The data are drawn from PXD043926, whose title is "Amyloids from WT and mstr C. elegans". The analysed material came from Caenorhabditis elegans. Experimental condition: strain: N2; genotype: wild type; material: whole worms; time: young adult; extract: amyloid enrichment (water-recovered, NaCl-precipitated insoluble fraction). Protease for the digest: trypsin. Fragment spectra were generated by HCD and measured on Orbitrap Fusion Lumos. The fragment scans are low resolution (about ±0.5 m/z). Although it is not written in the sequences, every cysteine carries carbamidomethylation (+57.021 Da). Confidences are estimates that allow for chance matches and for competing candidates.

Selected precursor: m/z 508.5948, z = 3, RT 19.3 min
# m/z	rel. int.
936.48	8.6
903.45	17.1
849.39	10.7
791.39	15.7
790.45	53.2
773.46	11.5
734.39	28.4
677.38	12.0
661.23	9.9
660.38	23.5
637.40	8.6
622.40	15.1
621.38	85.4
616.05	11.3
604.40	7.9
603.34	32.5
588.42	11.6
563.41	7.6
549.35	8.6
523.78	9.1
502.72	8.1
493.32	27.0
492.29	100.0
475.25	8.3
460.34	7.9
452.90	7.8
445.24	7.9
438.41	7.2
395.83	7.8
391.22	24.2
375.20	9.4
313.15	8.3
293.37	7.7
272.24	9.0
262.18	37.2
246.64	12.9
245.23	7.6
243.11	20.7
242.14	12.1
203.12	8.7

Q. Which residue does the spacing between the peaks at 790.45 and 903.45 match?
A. The gap amounts to 113.00; the matching residue is leucine or isoleucine (L/I) at residue mass 113.08.

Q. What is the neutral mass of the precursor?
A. Neutral mass: 1522.763 Da; formula: (m/z − 1.00728) × 3.

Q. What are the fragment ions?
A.
* 262.18 = y2 +SR
* 391.22 = y3 +E
* 492.29 = y4 +T
* 246.64 = y4 2+
* 621.38 = y5 +E
* 734.39 = y6 +L
* 849.39 = y7 +D
* 936.48 = y8 +S
* 242.14 = b2 +LK
* 313.15 = b3 +A
* 460.34 = b4 +F
* 588.42 = b5 +Q
* 790.45 = b7 +SD
* 395.83 = b7 2+
* 903.45 = b8 +L
* 245.23 = y2-NH3
* 475.25 = y4-NH3
* 603.34 = y5-H2O
* 523.78 = y9-H2O 2+
* 773.46 = b7-NH3
* 502.72 = prec-H2O 3+
* 493.32 = y4 isotope
* 604.40 = y5-H2O isotope
* 622.40 = y5 isotope
* 791.39 = b7 isotope

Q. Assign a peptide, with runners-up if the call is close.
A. LKAFQSDLETESR (confident)

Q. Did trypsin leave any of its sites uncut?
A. Count: 1. Location: after K2.

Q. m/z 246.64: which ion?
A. That peak, m/z 246.64, is y4 2+: the last 4 residues (TESR), charge 2+.